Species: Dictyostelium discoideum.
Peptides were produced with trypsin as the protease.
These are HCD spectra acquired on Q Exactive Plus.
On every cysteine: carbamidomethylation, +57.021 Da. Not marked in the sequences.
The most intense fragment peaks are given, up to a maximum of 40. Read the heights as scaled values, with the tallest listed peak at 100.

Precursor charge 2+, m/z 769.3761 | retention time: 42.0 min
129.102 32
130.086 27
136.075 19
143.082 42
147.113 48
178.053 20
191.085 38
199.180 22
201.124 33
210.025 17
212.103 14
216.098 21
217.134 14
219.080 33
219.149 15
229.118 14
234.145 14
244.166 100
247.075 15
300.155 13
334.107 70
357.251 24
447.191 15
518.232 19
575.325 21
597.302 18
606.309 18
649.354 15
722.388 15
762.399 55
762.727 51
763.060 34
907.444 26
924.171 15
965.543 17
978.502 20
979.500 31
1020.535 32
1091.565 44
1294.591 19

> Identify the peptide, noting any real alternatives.
SMDIALEEYEIPK (prob. 0.99)

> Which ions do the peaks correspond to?
147.113 y1; 244.166 y2; 357.251 y3; 649.354 y5; 907.444 y7; 1020.535 y8; 1091.565 y9; 219.080 b2; 334.107 b3; 447.191 b4; 518.232 b5; 1294.591 b11; 129.102 y1-H2O; 130.086 y1-NH3; 191.085 a2; 201.124 internal DI-CO; 229.118 internal DI; 247.075 internal MD; 300.155 internal DIA; 136.075 immonium Y